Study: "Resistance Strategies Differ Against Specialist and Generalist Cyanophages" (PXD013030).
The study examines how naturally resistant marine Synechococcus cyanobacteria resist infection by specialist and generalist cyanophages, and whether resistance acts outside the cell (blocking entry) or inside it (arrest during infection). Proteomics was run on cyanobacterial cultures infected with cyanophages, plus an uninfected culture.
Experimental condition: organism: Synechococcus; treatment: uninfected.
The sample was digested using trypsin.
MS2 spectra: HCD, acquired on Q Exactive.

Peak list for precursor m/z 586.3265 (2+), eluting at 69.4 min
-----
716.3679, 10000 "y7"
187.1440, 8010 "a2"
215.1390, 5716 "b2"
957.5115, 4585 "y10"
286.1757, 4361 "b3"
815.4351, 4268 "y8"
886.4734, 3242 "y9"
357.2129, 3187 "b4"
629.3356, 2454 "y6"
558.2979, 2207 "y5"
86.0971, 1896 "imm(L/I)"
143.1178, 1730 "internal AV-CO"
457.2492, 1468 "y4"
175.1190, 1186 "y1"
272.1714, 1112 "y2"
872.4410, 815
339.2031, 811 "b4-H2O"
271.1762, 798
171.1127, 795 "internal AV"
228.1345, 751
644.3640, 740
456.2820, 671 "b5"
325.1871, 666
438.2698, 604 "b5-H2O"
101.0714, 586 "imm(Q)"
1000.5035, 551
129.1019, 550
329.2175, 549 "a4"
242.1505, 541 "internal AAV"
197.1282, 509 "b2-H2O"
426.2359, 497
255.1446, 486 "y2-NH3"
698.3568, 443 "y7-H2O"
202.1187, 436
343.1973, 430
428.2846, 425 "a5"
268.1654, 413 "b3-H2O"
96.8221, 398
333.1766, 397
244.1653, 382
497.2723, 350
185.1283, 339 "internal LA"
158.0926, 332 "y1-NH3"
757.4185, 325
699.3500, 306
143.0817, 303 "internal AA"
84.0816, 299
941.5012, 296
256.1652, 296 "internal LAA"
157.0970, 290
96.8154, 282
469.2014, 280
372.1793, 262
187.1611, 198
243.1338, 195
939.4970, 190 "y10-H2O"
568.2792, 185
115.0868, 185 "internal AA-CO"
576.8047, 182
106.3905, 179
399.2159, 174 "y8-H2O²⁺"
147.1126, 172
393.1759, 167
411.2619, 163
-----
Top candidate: TLAAVSATGQPR (0.99)
PTMs: none
Formula: C49H86N16O17
Error: +2.4 ppm
Share of listed intensity explained: 85%
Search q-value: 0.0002
Measured neutral mass: 1170.638 Da
Order not shown by the fragments: T1-L2, G9-Q10